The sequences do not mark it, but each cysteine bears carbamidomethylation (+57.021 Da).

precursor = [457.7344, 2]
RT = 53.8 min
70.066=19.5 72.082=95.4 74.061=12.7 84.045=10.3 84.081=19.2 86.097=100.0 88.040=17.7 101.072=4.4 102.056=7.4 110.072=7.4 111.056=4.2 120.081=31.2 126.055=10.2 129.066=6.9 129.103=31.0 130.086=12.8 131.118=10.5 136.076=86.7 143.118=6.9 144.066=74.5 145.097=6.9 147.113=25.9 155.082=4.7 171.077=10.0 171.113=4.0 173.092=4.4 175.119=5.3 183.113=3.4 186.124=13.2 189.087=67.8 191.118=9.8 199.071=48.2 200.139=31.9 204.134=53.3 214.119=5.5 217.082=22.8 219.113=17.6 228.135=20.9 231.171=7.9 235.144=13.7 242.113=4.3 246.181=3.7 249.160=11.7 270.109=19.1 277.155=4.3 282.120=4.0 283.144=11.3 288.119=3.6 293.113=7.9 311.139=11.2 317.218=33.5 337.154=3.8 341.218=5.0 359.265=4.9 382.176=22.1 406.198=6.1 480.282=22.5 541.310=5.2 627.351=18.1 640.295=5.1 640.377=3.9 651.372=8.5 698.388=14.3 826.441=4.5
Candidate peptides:
1) DTAFYIGK (near certain, 99%)
Mods: none
Formula: C43H63N9O13
Theoretical neutral mass: 913.4545 Da
Neutral mass: 913.454 Da
Order not shown by the fragments: D1-T2
Assigned peaks:
* 74.061 = imm(T)
* 84.081 = imm(K-NH3)
* 86.097 = imm(L/I)
* 88.040 = a1+
* 120.081 = imm(F)
* 129.103 = y1-H2O+
* 130.086 = y1-NH3+
* 136.076 = imm(Y)
* 143.118 = internal-IG-CO
* 145.097 = internal-TA-CO
* 147.113 = y1+
* 155.082 = internal-TA-H2O
* 171.113 = internal-IG
* 173.092 = internal-TA
* 186.124 = y2-H2O+
* 189.087 = a2+
* 191.118 = internal-AF-CO
* 199.071 = b2-H2O+
* 204.134 = y2+
* 217.082 = b2+
* 219.113 = internal-AF
* 249.160 = internal-YI-CO
* 270.109 = b3-H2O+
* 277.155 = internal-YI
* 283.144 = internal-FY-CO
* 288.119 = b3+
* 311.139 = internal-FY
* 317.218 = y3+
* 382.176 = internal-AFY
* 480.282 = y4+
* 627.351 = y5+
* 698.388 = y6+

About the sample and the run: Protein digestion was performed with trypsin. Analysis was carried out on Q Exactive.